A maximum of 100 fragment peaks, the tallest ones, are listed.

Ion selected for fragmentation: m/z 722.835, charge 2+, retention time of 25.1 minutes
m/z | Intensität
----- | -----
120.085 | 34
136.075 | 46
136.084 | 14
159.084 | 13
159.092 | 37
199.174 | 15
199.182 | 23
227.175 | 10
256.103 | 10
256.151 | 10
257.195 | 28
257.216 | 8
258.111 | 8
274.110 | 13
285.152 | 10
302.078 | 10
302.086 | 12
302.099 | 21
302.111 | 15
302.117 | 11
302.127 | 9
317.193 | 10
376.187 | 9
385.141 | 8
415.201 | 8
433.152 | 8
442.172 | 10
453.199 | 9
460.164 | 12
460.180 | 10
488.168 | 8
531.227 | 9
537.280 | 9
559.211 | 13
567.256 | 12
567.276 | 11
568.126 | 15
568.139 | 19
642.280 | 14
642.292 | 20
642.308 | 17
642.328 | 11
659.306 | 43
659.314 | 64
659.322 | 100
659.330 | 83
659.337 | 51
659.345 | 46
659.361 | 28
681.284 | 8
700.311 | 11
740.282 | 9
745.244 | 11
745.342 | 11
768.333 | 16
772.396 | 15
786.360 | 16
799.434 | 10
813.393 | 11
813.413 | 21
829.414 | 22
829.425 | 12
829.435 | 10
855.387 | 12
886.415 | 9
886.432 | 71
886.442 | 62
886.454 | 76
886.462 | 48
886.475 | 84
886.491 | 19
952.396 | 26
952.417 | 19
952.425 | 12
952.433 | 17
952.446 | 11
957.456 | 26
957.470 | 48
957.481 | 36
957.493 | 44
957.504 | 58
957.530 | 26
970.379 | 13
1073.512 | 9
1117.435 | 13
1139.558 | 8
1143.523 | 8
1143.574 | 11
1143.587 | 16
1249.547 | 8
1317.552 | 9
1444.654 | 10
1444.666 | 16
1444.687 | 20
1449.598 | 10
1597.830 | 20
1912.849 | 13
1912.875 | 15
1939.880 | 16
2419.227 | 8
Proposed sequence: GEDWAGGLPWGGRS
Estimated confidence: 0.99
Elemental formula: C64H89N19O20 | Matched intensity: 19% | Bonds covered: 7 of 13 | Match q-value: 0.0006 | Protein match: Interleukin-21 receptor (IL21R, Q9HBE5)
Assigned peaks:
- y4, 376.187
- y6, 659.322
- y7, 772.396
- y8, 829.435
- y9, 886.454
- y10, 957.493
- y11, 1143.574
- b3, 302.099
- b4, 488.168
- b5, 559.211
- y6-NH3, 642.292
- b8-H2O, 768.333
- a4, 460.180
- precursor, 1444.654
- Imm-W, 159.092

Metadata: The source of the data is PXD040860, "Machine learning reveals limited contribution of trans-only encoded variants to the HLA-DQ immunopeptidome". Sample species: Homo sapiens. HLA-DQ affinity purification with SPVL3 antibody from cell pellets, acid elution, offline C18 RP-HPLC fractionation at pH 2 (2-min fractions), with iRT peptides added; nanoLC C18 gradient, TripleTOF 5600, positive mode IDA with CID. Sample conditions: run type: fraction series; strain: IHW09090; material: HLA-homozygous B lymphoblastoid cells; medium: RPMI with 15% fetal bovine serum and sodium pyruvate; extract: HLA-DQ-bound peptides (SPVL3 antibody affinity eluate); fraction: RP-HPLC fraction 23. Sample preparation did not include digestion with a protease. Tandem mass spectra were obtained on TripleTOF 5600.